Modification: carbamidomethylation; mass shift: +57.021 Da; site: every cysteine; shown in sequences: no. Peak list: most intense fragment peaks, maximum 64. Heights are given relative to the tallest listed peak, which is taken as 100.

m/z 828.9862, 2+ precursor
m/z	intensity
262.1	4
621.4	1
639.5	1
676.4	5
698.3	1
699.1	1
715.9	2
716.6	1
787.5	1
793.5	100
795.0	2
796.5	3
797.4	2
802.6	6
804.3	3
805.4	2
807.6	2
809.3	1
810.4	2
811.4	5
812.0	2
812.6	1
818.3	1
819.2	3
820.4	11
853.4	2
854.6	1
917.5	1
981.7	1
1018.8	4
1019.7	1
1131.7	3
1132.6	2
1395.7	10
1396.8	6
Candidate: IIGNKLTLKGEIDSR, confident
Mods: none
Monoisotopic mass: 1655.9570 Da
Cleavages seen: 4 of 14
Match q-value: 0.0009
From protein: Platelet-activating factor acetylhydrolase (Pla2g7, Q60963)
Protein positions: 363-377
Measured neutral mass: 1655.958 Da
Residues the ladder does not order: I1-K5, L6-L8, G10-D13, S14-R15
Annotated peaks: 1395.7 -> b13, 1396.8 -> b13 M+1, 676.4 -> y6, 262.1 -> y2, 1131.7 -> y10, 804.3 -> y7, 1132.6 -> y10 M+1, 805.4 -> y7 M+1, 981.7 -> b9

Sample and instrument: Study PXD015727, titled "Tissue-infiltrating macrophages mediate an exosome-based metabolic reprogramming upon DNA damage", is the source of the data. Organism(s): Mus musculus. Sample conditions: run type: fraction series; material: bone marrow-derived macrophage conditioned medium; medium: serum-free medium; time: 24 hours culture; extract: SDS-PAGE gel slices, in-gel trypsin digest. Proteins were cut into peptides with trypsin. The data come from LTQ Orbitrap. MS2 resolution: low (0.5 m/z tolerance).